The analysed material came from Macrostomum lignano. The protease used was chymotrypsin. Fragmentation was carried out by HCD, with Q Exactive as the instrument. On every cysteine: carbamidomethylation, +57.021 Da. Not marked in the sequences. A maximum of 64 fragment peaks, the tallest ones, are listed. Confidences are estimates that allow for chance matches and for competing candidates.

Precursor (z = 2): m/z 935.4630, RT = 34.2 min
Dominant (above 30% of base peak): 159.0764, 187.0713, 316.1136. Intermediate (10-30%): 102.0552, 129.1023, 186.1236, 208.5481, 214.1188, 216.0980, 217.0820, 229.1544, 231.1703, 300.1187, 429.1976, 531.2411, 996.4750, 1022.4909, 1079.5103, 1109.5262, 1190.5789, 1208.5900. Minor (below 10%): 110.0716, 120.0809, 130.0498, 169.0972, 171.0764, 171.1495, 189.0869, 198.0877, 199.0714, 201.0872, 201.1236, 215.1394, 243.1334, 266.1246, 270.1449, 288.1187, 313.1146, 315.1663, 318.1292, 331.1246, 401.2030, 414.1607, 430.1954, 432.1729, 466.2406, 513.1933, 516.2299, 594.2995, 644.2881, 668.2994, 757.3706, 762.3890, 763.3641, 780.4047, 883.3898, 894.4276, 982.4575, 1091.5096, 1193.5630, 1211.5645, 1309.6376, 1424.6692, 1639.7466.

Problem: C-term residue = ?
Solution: The residue is leucine or isoleucine (L/I).

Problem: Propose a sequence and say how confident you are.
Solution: DAEISQIHQSVTDTNVI
Confidence: 99%

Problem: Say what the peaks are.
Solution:
102.0552 → immonium E
110.0716 → immonium H
159.0764 → a2
186.1236 → internal NV-CO
187.0713 → b2
189.0869 → internal TD-CO
198.0877 → internal SQ-H2O
199.0714 → internal TD-H2O
201.0872 → internal AE
201.1236 → internal IS
214.1188 → internal NV
215.1394 → internal EI-CO
216.0980 → internal SQ
217.0820 → internal TD
231.1703 → y2
243.1334 → internal EI
266.1246 → internal HQ
288.1187 → a3
300.1187 → internal TDT-H2O
313.1146 → internal DTN-H2O
315.1663 → internal QSV
316.1136 → b3
318.1292 → internal TDT
331.1246 → internal DTN
401.2030 → a4
429.1976 → b4
430.1954 → internal DTNV
432.1729 → internal TDTN
466.2406 → internal SQIH
516.2299 → b5
644.2881 → b6
757.3706 → b7
763.3641 → b14 2+
894.4276 → b8
1022.4909 → b9
1091.5096 → b10-H2O
1109.5262 → b10
1190.5789 → b11-H2O
1208.5900 → b11
1309.6376 → b12
1424.6692 → b13
1639.7466 → b15

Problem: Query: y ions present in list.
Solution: y2.

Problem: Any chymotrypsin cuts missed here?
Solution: The peptide contains none.

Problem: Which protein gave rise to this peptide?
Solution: Keratin, type II cytoskeletal 2 epidermal (KRT2, P35908, Homo sapiens), residues 318 to 334.

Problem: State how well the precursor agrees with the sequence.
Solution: The mass error is -0.1 ppm, as the calculated m/z is 935.4631.